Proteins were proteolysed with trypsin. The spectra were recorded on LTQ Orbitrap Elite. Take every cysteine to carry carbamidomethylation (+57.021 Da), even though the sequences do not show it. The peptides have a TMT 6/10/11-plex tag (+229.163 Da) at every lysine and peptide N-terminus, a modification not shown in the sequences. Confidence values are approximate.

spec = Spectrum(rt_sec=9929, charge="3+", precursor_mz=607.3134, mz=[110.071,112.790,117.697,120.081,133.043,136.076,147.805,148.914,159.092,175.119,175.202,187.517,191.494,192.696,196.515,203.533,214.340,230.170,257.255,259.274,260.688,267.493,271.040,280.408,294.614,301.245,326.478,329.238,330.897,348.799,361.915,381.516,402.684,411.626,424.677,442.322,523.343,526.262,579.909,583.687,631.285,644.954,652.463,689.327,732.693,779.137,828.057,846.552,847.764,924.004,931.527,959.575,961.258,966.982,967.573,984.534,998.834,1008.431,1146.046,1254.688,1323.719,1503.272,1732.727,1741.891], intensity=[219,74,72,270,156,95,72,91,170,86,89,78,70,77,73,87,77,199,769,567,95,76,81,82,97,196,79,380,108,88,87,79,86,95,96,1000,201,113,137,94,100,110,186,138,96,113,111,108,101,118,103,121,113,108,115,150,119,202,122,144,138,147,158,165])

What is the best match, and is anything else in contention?
VIPICGDFYSYTR
Estimated probability: 99%

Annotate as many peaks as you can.
175.119 (y1); 526.262 (y4); 689.327 (y5); 1008.431 (y8); 329.238 (b1); 442.322 (b2); 652.463 (b4); 984.534 (b7); 301.245 (a1); 120.081 (immonium F); 133.043 (immonium C(cam)); 136.076 (immonium Y); 230.170 (cleaved tag)

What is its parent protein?
aldehyde dehydrogenase (NAD(+)) (MGAL_10B044664, A0A8B6CHV9), residues 13 to 25.